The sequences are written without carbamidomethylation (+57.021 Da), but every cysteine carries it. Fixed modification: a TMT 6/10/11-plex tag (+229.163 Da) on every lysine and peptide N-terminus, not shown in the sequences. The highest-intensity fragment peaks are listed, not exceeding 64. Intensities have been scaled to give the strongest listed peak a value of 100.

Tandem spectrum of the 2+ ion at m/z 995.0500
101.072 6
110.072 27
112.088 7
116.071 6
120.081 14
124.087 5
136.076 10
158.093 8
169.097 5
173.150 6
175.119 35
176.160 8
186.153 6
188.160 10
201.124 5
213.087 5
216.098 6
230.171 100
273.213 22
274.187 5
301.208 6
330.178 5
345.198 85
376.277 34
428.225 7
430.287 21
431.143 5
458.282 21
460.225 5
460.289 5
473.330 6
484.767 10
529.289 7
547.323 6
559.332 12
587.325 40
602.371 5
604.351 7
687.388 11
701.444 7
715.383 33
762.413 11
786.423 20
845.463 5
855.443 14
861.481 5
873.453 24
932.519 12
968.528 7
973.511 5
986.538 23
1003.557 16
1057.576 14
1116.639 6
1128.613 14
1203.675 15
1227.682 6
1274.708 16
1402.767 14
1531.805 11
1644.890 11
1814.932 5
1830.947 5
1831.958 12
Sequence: DIEQASLAAVSQSLATR
Probability correct: 99%
Lower-ranked matches: -
Modified residues: only the fixed ones | Chemical formula: C81[13C]4H146N23[15N]O30 | Monoisotopic mass: 1988.0741 Da | Precursor mass error: +5.7 ppm | Bonds covered: 13 of 16 | Order not fixed by the main ion series: S11-Q12, L14-T16
Matched peaks: 101.072 = immonium Q; 112.088 = immonium R-NH3; 158.093 = y(1)-NH3; 175.119 = y(1); 201.124 = internal-SL; 216.098 = internal-SQ; 230.171 = intact tag; 330.178 = y(3)-NH3; 345.198 = b(1); 430.287 = a(2); 458.282 = b(2); 460.289 = y(4); 547.323 = y(5); 559.332 = a(3); 587.325 = b(3); 687.388 = a(4); 715.383 = b(4); 762.413 = y(7); 786.423 = b(5); 845.463 = a(6); 855.443 = b(6)-H2O; 861.481 = y(8); 873.453 = b(6); 932.519 = y(9); 968.528 = b(7)-H2O; 986.538 = b(7); 1003.557 = y(10); 1057.576 = b(8); 1116.639 = y(11); 1128.613 = b(9); 1203.675 = y(12); 1227.682 = b(10); 1274.708 = y(13); 1402.767 = y(14); 1531.805 = y(15); 1644.890 = y(16)

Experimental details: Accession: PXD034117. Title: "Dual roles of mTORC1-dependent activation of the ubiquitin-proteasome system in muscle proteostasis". Origin (species): Mus musculus. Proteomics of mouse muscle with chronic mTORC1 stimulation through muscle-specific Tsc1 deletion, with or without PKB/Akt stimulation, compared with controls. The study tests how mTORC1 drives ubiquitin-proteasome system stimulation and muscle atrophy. Experimental condition: material: skeletal muscle. Digestion protease: trypsin. Run on Q Exactive HF.